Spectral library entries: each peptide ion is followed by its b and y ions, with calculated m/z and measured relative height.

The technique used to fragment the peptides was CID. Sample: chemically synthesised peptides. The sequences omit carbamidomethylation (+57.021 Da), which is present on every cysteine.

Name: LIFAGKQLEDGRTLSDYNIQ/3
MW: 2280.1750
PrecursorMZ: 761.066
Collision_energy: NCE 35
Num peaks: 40
227.175 4 b2
260.160 11 y2
374.203 6 y3
374.244 6 b3
436.274 2 b8++
445.281 3 b4
500.795 4 b9++
502.302 3 b5
537.267 7 y4
555.283 1 y9++
558.308 3 b10++
583.794 2 y10++
630.397 7 b6
641.307 11 y11++
652.294 8 y5
664.870 10 b12++
705.828 10 y12++
715.394 7 b13++
739.326 14 y6
762.370 1 y13++
815.452 21 b15++
826.400 3 y14++
852.410 4 y7
871.540 12 b8
872.965 41 b16++
890.447 6 y15++
918.958 16 y16++
953.457 5 y8
954.477 83 y17++
954.497 83 b17++
1000.583 11 b9
1011.518 394 b18++
1028.011 61 y18++
1068.060 999 b19++
1084.553 3 y19++
1115.609 7 b10
1166.580 2 y10
1172.631 1 b11
1281.607 1 y11
1542.864 1 b14

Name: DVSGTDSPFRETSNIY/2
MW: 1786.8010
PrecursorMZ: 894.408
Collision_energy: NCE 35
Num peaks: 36
295.165 21 y2
302.135 4 b3
359.156 5 b4
409.208 11 y3
460.204 7 b5
496.240 41 y4
515.254 4 y8++
575.231 17 b6
596.267 13 b11++
597.288 17 y5
607.296 2 y10++
662.263 20 b7
690.307 11 b13++
715.333 23 y12++
726.330 16 y6
743.844 27 y13++
747.329 235 b14++
759.316 15 b8
787.360 119 y14++
803.871 999 b15++
836.894 45 y15++
882.432 30 y7
906.384 6 b9
1029.500 10 y8
1062.485 21 b10
1126.553 42 y9
1191.528 27 b11
1213.585 25 y10
1292.575 60 b12
1328.612 14 y11
1379.607 34 b13
1429.659 3 y12
1486.681 1 y13
1493.650 62 b14
1573.713 1 y14
1606.734 1 b15

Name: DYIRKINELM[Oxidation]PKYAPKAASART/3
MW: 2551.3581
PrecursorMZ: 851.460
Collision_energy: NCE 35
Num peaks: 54
253.140 8 y5++
276.167 4 y2
279.098 26 b2
347.204 15 y3
352.706 7 y7++
392.182 16 b3
401.233 32 y8++
434.236 27 y4
436.751 24 y9++
452.256 5 b7++
505.273 45 y5
516.777 14 b8++
518.283 82 y10++
548.283 66 b4
573.319 18 b9++
576.310 93 y6
582.330 37 y11++
630.857 380 y12++
646.837 40 b10++
676.378 36 b5
695.363 17 b11++
704.374 84 y13++
704.405 84 y7
759.411 79 b12++
760.916 375 y14++
789.462 57 b6
801.458 999 y8
825.438 447 y15++
840.943 44 b13++
872.495 420 y9
876.461 227 b14++
882.459 21 y16++
903.505 50 b7
939.001 19 y17++
989.035 13 b16++
1003.049 78 y18++
1024.553 12 b17++
1032.547 319 b8
1035.558 520 y10
1060.072 9 b18++
1081.099 16 y19++
1103.588 7 b19++
1137.641 9 y20++
1139.107 14 b20++
1145.631 133 b9
1163.653 64 y11
1260.706 325 y12
1292.667 245 b10
1389.719 1 b11
1407.741 13 y13
1517.814 11 b12
1649.868 1 y15
1680.878 1 b13
1751.915 1 b14

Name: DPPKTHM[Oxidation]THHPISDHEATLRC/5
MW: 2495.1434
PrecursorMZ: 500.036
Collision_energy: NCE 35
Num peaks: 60
168.078 10 y2++
179.048 39 y1
213.087 32 b2
226.119 18 b6+++
270.145 4 b5++
275.130 22 b7+++
275.144 22 y4++
296.145 1 y7+++
308.813 1 b8+++
310.140 15 b3
310.663 15 y5++
334.487 3 y8+++
335.150 74 y2
338.674 23 b6++
354.499 10 b9+++
363.498 9 y9+++
400.186 64 b10+++
401.193 15 y10+++
412.192 31 b7++
433.543 999 y11+++
438.235 56 b4
443.714 86 y7++
448.234 108 y3
462.716 48 b8++
470.231 344 b12+++
479.230 227 y12+++
524.916 7 y13+++
531.245 61 b9++
537.584 14 b14+++
539.282 2 b5
544.743 215 y9++
549.281 242 y4
558.599 56 y14+++
583.271 65 b15+++
599.775 185 b10++
601.285 71 y10++
607.610 169 y15+++
620.318 213 y5
626.285 23 b16+++
648.301 32 b11++
649.812 230 y11++
649.964 230 b17+++
653.297 28 y16+++
676.341 12 b6
683.646 6 b18+++
686.979 44 y17+++
704.843 5 b12++
718.341 18 y12++
721.341 2 b19+++
729.678 4 y18+++
748.359 20 b13++
749.361 72 y6
762.029 2 y19+++
773.375 3 b20+++
823.377 2 b7
837.394 1 y14++
874.402 4 b15++
886.420 3 y7
910.912 3 y15++
1495.711 1 b13

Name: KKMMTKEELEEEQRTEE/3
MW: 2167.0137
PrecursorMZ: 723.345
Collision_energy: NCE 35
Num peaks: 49
257.197 31 b2
260.143 7 b4++
277.103 10 y2
331.659 1 y5++
374.714 8 b6++
378.151 20 y3
388.238 31 b3
396.180 2 y6++
439.235 24 b7++
460.701 6 y7++
503.757 47 b8++
519.278 38 b4
525.223 9 y8++
534.252 148 y4
560.299 229 b9++
581.765 9 y9++
620.326 56 b5
624.820 324 b10++
646.286 20 y10++
662.310 255 y5
689.341 222 b11++
748.421 42 b6
753.863 207 b12++
774.855 51 y12++
791.353 234 y6
817.892 172 b13++
825.379 102 y13++
877.463 25 b7
890.899 119 y14++
895.942 173 b14++
920.396 346 y7
946.466 195 b15++
956.419 950 y15++
1006.506 34 b8
1010.988 365 b16++
1020.467 999 y16++
1049.438 204 y8
1119.590 28 b9
1162.522 74 y9
1248.633 17 b10
1291.565 30 y10
1377.675 5 b11
1420.607 27 y11
1506.718 3 b12
1548.702 3 y12
1634.776 1 b13
1649.750 2 y13
1780.791 1 y14
1790.878 1 b14

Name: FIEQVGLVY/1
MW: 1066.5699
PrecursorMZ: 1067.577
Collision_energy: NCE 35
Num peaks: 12
390.202 11 b3
394.234 1 y3
451.255 1 y4
518.261 24 b4
550.324 19 y5
617.329 74 b5
674.351 42 b6
678.382 14 y6
787.435 360 b7
807.425 16 y7
886.503 999 b8
920.509 1 y8

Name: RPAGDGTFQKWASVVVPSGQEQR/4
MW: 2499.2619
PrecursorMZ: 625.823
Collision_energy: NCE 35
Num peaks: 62
175.119 1 y1
249.127 1 b5++
254.161 4 b2
303.178 12 y2
309.154 1 y5++
325.198 2 b3
328.162 3 b7++
352.670 2 y6++
353.517 3 b10+++
382.220 2 b4
401.196 461 y7++
401.696 242 b8++
415.544 2 b11+++
432.220 12 y3
439.223 5 b12+++
450.730 103 y8++
465.725 3 b9++
468.234 4 b13+++
497.247 7 b5
500.265 23 y9++
501.256 60 b14+++
524.283 15 y14+++
534.279 655 b15+++
549.799 13 y10++
554.268 11 b6
560.279 16 y4
567.302 635 b16+++
593.315 22 y11++
599.653 39 b17+++
615.992 10 y16+++
617.300 31 y5
628.664 2 b18+++
628.833 2 y12++
647.671 6 b19+++
655.316 7 b7
658.331 28 b12++
668.681 6 y18+++
690.357 8 b20+++
701.847 36 b13++
704.332 42 y6
721.873 5 y13++
726.031 12 y20+++
733.371 11 b21+++
749.710 8 y21+++
751.381 168 b14++
776.057 22 b22+++
800.915 404 b15++
801.385 999 y7
802.384 364 b8
849.950 114 y15++
850.449 774 b16++
900.453 25 y8
923.484 3 y16++
930.443 4 b9
942.492 3 b18++
999.522 5 y9
1002.518 1 y18++
1058.538 1 b10
1060.032 1 y19++
1098.590 1 y10
1163.582 1 b22++
1244.617 1 b11

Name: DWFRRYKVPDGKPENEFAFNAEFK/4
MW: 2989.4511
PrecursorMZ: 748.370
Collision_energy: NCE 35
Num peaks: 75
212.116 1 y3++
294.181 246 y2
302.114 11 b2
303.145 6 b4++
308.821 4 b6+++
378.190 4 y6++
381.196 28 b5++
413.708 9 y7++
416.893 21 b9+++
423.224 32 y3
449.182 14 b3
455.235 8 b10+++
474.242 7 b11+++
487.243 33 y8++
494.261 75 y4
516.940 30 b12+++
524.256 15 y13+++
526.775 81 b7++
543.263 35 y14+++
549.291 73 b13+++
576.309 131 b8++
581.606 31 y15+++
592.306 264 b14+++
605.283 42 b4
608.304 171 y5
624.835 537 b9++
630.320 138 b15+++
646.979 56 y17+++
673.307 272 y11++
673.334 272 b16+++
682.349 666 b10++
710.860 386 b11++
721.833 492 y12++
722.357 492 b17+++
755.372 244 y6
761.384 28 b5
774.907 620 b12++
785.880 62 y13++
795.059 231 b19+++
796.066 129 y20+++
814.391 203 y14++
823.434 86 b13++
826.409 575 y7
833.073 262 b20+++
848.099 123 y21+++
856.752 348 b21+++
871.905 61 y15++
887.955 353 b14++
897.122 68 y22+++
899.766 999 b22+++
920.431 97 y16++
924.448 36 b6
944.976 328 b15++
948.789 328 b23+++
969.965 58 y17++
973.478 645 y8
1009.498 195 b16++
1052.542 21 b7
1102.520 128 y9
1115.544 28 y19++
1118.550 84 b18++
1151.611 21 b8
1193.595 22 y20++
1216.563 149 y10
1248.664 13 b9
1249.106 13 b20++
1271.646 3 y21++
1284.625 15 b21++
1345.606 25 y11
1349.146 31 b22++
1363.691 18 b10
1442.659 37 y12
1570.754 1 y13
1645.860 2 b13
1888.945 1 b15

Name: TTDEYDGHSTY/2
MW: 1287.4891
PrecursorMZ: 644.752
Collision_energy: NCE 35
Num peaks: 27
182.081 42 y1
203.103 167 b2
283.129 79 y2
318.130 95 b3
340.138 12 y6++
370.161 40 y3
421.669 18 y7++
447.172 215 b4
460.175 9 b8++
486.191 1 y8++
503.691 158 b9++
507.220 54 y4
543.704 138 y9++
554.215 639 b10++
564.241 286 y5
594.228 117 y10++
610.235 165 b5
679.268 473 y6
725.262 176 b6
782.284 18 b7
842.332 595 y7
919.343 108 b8
971.374 242 y8
1006.375 109 b9
1086.401 999 y9
1107.422 375 b10
1187.449 35 y10

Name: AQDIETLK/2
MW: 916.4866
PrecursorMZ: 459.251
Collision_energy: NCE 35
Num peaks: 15
147.113 10 y1
200.103 242 b2
260.197 8 y2
315.130 82 b3
359.703 1 y6++
361.245 35 y3
423.732 85 y7++
428.214 29 b4
490.287 59 y4
557.257 15 b5
603.371 112 y5
658.304 6 b6
718.398 999 y6
771.388 19 b7
846.457 2 y7

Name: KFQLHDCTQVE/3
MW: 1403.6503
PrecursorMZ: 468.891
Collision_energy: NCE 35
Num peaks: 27
138.589 1 b2++
148.060 184 y1
247.129 96 y2
259.160 7 b4++
276.171 5 b2
327.690 2 b5++
375.187 4 y3
385.203 4 b6++
404.229 5 b3
444.679 4 y7++
476.235 1 y4
501.221 2 y8++
515.742 11 b8++
517.313 4 b4
565.251 17 y9++
579.772 478 b9++
629.306 999 b10++
636.266 2 y5
638.785 12 y10++
654.372 3 b5
751.293 3 y6
769.399 2 b6
929.430 1 b7
1001.436 1 y8
1030.477 1 b8
1129.494 1 y9
1158.536 1 b9

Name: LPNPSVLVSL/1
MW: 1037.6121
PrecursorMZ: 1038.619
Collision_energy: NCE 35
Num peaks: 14
318.202 5 y3
325.187 19 b3
422.240 4 b4
431.286 10 y4
509.272 50 b5
530.355 8 y5
608.340 498 b6
617.387 4 y6
714.440 291 y7
721.424 410 b7
820.493 999 b8
828.483 37 y8
907.525 273 b9
925.535 83 y9

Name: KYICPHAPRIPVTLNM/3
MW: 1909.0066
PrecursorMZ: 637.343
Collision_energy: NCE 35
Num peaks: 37
203.128 1 b3++
264.101 93 y2
283.144 2 b4++
292.166 4 b2
377.185 36 y3
400.200 58 b6++
405.250 4 b3
435.718 62 b7++
472.273 12 y8++
478.233 22 y4
484.245 12 b8++
520.800 21 y9++
556.318 21 y10++
565.280 25 b4
577.301 17 y5
618.837 129 b10++
662.333 7 b5
667.364 9 b11++
673.374 13 y12++
674.354 25 y6
716.898 157 b12++
753.389 20 y13++
767.422 220 b13++
787.438 14 y7
799.392 28 b6
809.931 80 y14++
823.964 999 b14++
870.429 19 b7
891.463 260 y15++
943.539 2 y8
967.482 3 b8
1040.592 39 y9
1111.629 9 y10
1123.583 1 b9
1236.667 1 b10
1345.741 2 y12
1505.772 1 y13